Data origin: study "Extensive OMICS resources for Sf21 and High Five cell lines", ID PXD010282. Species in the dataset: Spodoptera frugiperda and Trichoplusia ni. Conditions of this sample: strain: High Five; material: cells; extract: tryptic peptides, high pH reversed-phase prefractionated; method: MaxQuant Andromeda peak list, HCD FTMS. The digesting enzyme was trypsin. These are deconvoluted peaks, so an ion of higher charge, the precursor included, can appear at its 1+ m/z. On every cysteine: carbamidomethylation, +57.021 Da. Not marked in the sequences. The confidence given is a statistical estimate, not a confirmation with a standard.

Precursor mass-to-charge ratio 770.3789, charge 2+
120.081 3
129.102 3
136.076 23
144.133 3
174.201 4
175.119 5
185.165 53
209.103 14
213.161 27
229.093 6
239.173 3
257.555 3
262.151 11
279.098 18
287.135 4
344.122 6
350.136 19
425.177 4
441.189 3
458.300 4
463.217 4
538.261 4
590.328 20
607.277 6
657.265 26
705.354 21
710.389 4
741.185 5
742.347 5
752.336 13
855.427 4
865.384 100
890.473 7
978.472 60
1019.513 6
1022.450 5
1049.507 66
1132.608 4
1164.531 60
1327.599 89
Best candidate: LVYDALCDTNISR
Confidence: near certain, 99%
Mods: only the fixed ones
Theoretical neutral mass: 1538.7399 Da
Error: +2.2 ppm
Matched intensity: 79%
Bonds covered: 9 of 12
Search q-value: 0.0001
Observed mass: 1538.743 Da
Stretches of unproven order: L1-V2, T9-I11
Marked peaks:
| m/z | ion |
|---|---|
| 175.119 | y(1) |
| 262.151 | y(2) |
| 590.328 | y(5) |
| 705.354 | y(6) |
| 865.384 | y(7) |
| 978.472 | y(8) |
| 1049.507 | y(9) |
| 1164.531 | y(10) |
| 1327.599 | y(11) |
| 213.161 | b(2) |
| 185.165 | a(2) |
| 279.098 | int YD |
| 350.136 | int YDA |
| 463.217 | int YDAL |
| 136.076 | imm. Y |